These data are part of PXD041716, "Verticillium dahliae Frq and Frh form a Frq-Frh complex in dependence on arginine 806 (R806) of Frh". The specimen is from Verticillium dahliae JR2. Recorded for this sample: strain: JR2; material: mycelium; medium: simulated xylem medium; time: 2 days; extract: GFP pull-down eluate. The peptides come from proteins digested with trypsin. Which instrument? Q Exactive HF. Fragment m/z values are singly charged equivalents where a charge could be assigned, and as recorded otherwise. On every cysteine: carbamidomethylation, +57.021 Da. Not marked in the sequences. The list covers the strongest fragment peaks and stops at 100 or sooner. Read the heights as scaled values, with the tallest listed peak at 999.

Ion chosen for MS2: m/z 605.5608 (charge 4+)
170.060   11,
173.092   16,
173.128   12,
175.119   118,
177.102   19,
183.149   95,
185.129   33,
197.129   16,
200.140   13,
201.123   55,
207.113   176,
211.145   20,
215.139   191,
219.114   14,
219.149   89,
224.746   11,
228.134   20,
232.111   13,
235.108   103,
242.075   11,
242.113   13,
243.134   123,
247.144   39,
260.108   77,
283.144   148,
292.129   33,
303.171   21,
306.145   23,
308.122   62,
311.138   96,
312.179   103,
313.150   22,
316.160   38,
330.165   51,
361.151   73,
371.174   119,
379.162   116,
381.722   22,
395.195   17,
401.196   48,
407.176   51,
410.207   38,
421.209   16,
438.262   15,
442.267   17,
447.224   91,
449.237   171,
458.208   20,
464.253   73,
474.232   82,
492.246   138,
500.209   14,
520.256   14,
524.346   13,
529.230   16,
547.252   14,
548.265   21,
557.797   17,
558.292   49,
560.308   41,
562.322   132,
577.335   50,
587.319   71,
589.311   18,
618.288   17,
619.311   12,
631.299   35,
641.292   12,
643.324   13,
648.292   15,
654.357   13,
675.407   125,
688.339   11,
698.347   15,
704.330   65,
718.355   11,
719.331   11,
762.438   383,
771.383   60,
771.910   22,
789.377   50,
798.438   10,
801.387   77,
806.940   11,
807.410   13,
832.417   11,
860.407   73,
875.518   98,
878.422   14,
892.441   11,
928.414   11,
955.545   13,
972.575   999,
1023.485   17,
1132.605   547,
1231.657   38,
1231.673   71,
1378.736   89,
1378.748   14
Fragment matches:
mz,ion
175.119,y(1) +R
312.179,y(2) +H
449.237,y(3) +H
562.322,y(4) +I
675.407,y(5) +L
762.438,y(6) +S
381.722,y(6)(2+)
875.518,y(7) +I
438.262,y(7)(2+)
972.575,y(8) +P
1132.605,y(9) +C
1231.673,y(10) +V
1378.736,y(11) +F
243.134,b(2) +LE
330.165,b(3) +S
548.265,b(5) +FA
878.422,b(9)
955.545,y(8)-17
557.797,y(9)-18(2+)
558.292,y(9)-17(2+)
631.299,b(6)-18
688.339,b(7)-18
789.377,b(8)-18
860.407,b(9)-18
1023.485,b(10)-18
215.139,a(2)
173.092,int. AT
173.128,int. IS-28
183.149,int. PI-28
201.123,int. IS
207.113,int. SF-28
211.145,int. PI
219.114,int. FA
219.149,int. FV-28
232.111,int. VC-28
235.108,int. SF
247.144,int. FV
260.108,int. VC
283.144,int. YF-28
306.145,int. SFA
311.138,int. YF
371.174,int. CPI
407.176,int. FVC
410.207,int. YFV
458.208,int. CPIS
524.346,int. PISLI
Matches: {"LESFATGTAYFVCPISLIHHR": "99%"}
Modified residues: only the fixed ones
Explained intensity: 74%
Backbone bonds with an ion: 15 of 20
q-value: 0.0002
Specificity: one end was not made by the enzyme
Order taken from the database: L1-E2, F4-A5, T6-A9